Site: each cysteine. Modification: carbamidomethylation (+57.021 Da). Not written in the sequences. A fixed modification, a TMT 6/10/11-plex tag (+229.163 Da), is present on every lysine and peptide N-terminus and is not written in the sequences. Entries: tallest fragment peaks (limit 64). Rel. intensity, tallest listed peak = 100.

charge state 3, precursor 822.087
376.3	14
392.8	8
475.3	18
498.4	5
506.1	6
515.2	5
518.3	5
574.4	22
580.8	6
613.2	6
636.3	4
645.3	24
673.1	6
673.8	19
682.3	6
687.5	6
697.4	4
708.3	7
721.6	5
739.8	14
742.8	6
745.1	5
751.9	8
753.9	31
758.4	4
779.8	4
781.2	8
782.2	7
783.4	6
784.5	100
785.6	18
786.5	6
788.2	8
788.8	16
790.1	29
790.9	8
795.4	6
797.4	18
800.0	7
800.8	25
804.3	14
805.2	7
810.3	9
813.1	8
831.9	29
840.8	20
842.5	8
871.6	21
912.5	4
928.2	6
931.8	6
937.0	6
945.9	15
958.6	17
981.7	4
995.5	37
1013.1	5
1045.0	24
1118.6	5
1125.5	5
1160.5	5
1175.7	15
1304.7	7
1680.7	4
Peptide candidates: {"AM(ox)HQSQTMEGCSSPIVVK": "95%"}
Matched intensity: 63%
Bond coverage: 11 of 17
Source protein: CUGBP Elav-like family member 2 (CELF2, O95319)
Location: 191-208
Protein's organism: Homo sapiens
Observed mass: 2463.239 Da
Peak labels: y1 at 376.3, y5^2+ at 392.8, y2 at 475.3, b7^2+ at 515.2, y3 at 574.4, b8^2+ at 580.8, b9-H2O^2+ at 636.3, b9^2+ at 645.3, b10^2+ at 673.8, y4 at 687.5, b11^2+ at 753.9, y5 at 784.5, y5 13C at 785.6, b12^2+ at 797.4, b13-H2O^2+ at 831.9, b13^2+ at 840.8, y6 at 871.6, b15-H2O^2+ at 937.0, b15^2+ at 945.9, y7 at 958.6, b16^2+ at 995.5, b17^2+ at 1045.0, y8 at 1118.6, b8 at 1160.5, y9 at 1175.7, y10 at 1304.7, b13 at 1680.7

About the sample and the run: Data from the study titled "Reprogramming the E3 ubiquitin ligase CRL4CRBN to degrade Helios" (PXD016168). The sample material stems from Homo sapiens. Experimental condition: run type: fraction series; strain: Jurkat; material: cells; health: T-cell acute lymphoblastic leukemia cell line; time: 4 hours; tmt channels: vehicle (DMSO) x3, ALV1 1 µM, ALV2 1 µM; fraction: 3. Proteins were digested with trypsin. Instrument: Orbitrap Fusion Lumos (fragmentation by CID). MS2 resolution: low (0.5 m/z tolerance).